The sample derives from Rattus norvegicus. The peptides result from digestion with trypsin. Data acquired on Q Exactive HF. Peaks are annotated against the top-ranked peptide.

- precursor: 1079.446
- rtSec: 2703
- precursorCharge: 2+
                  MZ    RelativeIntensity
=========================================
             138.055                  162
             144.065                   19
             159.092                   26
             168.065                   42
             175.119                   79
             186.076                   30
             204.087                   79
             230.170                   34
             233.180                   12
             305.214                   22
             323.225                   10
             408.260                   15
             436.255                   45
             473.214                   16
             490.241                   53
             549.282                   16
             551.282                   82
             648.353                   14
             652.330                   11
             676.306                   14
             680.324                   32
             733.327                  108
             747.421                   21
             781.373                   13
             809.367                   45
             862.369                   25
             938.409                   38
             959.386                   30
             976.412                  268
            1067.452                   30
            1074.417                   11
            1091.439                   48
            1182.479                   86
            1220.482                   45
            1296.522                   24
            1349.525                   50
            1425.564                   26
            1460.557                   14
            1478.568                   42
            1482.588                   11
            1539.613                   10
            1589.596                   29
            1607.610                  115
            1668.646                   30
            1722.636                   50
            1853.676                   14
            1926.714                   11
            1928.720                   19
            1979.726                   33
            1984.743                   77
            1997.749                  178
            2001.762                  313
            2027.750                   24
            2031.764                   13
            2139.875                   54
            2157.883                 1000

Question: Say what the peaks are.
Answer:
159.092 imm. W
175.119 y1
305.214 whole tag
408.260 a1
436.255 b1
473.214 y3-NH3
490.241 y3
551.282 b2
652.330 a3
676.306 y5
680.324 b3
733.327 y6
781.373 a4
809.367 b4
862.369 y7
938.409 b5
959.386 y8-NH3
976.412 y8
1067.452 b6
1074.417 y9-NH3
1091.439 y9
1182.479 b7
1220.482 y10
1296.522 b8
1349.525 y11
1425.564 b9
1460.557 y12-H2O
1478.568 y12
1482.588 b10
1539.613 b11
1589.596 y13-H2O
1607.610 y13
1668.646 b12
1722.636 y14
2157.883 parent

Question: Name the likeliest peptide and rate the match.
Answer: [+304.2071]-MDEEEEDNEGGEWER, probability 99%

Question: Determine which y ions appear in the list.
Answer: y1, y3, y5, y6, y7, y8, y9, y10, y11, y12, y13 and y14.

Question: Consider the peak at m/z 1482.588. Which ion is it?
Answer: What appears at m/z 1482.588 is b10, namely the first 10 residues (MDEEEEDNEG), charge 1+.

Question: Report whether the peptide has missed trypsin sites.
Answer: No missed cleavages.